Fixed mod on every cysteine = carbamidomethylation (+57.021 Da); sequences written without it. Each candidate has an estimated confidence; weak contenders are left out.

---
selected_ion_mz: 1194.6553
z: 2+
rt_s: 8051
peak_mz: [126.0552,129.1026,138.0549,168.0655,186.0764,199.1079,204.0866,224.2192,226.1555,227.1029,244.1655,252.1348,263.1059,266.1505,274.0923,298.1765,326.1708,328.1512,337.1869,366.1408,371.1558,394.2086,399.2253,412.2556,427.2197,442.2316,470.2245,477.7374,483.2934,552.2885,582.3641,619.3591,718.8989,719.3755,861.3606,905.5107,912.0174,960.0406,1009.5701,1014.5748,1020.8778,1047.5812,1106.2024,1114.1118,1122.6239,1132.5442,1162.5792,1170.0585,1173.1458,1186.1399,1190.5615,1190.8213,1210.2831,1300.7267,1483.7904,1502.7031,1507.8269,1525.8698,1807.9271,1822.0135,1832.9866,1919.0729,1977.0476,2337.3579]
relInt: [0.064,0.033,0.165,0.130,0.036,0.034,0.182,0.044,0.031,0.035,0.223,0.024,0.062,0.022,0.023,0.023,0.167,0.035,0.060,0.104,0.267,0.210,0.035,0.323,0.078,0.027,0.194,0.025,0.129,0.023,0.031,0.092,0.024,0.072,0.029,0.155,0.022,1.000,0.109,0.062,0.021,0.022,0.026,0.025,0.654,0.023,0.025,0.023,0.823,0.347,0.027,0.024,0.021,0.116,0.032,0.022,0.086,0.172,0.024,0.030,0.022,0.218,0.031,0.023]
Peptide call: (+43.01)-TPEVPPAQPKPGVAAPPEVAPAPK
Match probability: 99%
Competing matches: none in contention
Modified residues: carbamylation on the N-terminus | Chemical formula: C109H174N28O32 | Precursor error: +4.7 ppm | Bond coverage: 12 of 23 | Protein match: Protein PRRC2C (PRRC2C, Q9Y520) | Position in protein: 96-119
Peaks accounted for: y(2) +PK = 244.1655 | y(4) +PA = 412.2556 | y(5) +A = 483.2934 | y(6) +V = 582.3641 | y(9) +PPE = 905.5107 | y(11) +AA = 1047.5812 | y(14) +PGV = 1300.7267 | y(16) +PK = 1525.8698 | y(19) +PAQ = 1822.0135 | y(20) +P = 1919.0729 | y(20)++ = 960.0406 | y(21)++ +V = 1009.5701 | y(23)++ +PE = 1122.6239 | b(3) +(+43.01)-TPE = 371.1558 | b(4) +V = 470.2245 | b(15) = 1483.7904 | b(20) = 1977.0476 | y(1)-H2O = 129.1026 | y(2)-H2O = 226.1555 | y(3)-NH3 = 298.1765 | y(23)-NH3++ = 1114.1118 | a(4) = 442.2316 | precursor-NH3++ = 1186.1399 | int. PE-CO = 199.1079 | int. PE = 227.1029 | int. PPA = 266.1505 | int. PEV = 326.1708 | int. AAPP = 337.1869 | int. PPAQ = 394.2086 | int. PPAQPK = 619.3591

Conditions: In terms of species, the sample is from Homo sapiens. The sample: material: cells; strain: 143B.TK- and its rho0 derivative (mixed); method: SILAC labelling, Q Exactive; silac mix: rho0 cells versus parental 143B.TK- cells. Protease: trypsin. The fragments were produced by HCD.